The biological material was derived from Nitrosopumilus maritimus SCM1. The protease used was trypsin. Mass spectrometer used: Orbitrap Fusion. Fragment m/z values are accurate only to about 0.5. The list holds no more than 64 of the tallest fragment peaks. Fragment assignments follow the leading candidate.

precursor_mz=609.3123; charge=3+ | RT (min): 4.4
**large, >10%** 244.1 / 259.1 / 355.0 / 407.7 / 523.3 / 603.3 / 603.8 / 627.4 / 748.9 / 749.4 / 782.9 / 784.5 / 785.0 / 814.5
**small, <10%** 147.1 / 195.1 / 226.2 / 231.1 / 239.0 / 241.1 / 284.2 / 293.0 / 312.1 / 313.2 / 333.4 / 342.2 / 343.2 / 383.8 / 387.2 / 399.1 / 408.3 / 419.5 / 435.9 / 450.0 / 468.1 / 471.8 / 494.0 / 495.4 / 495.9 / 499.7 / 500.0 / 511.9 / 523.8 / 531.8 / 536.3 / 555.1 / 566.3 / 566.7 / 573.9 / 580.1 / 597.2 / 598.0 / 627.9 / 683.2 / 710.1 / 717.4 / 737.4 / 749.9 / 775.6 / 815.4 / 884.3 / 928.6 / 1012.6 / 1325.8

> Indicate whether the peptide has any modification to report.
Modifications to report: none.

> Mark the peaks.
147.1 y1 +K, 244.1 y2 +P, 717.4 y6, 814.5 y7 +P, 407.7 y7 2+, 471.8 y8 2+ +K, 536.3 y9 2+ +E, 748.9 y13 2+, 500.0 y13 3+, 784.5 y14 2+ +A, 523.3 y14 3+, 259.1 b2 +EE, 884.3 b8, 1012.6 b9 +K, 226.2 y2-H2O, 241.1 b2-H2O, 312.1 b3-H2O, 737.4 b7-H2O, 782.9 b14-H2O 2+, 231.1 a2, 603.3 parent-H2O 3+, 815.4 y7 M+1

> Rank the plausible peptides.
EEAPAKEEKPSKEEPK
How sure: 99%

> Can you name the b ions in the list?
b2, b8 and b9.

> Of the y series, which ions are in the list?
y1, y2, y6, y7, y8, y9, y13 and y14.

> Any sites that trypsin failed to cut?
Count: 2. Location: after K6 and K12.

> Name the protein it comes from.
Large ribosomal subunit protein eL31 (rpl31e, A9A1I0), residues 138 to 153.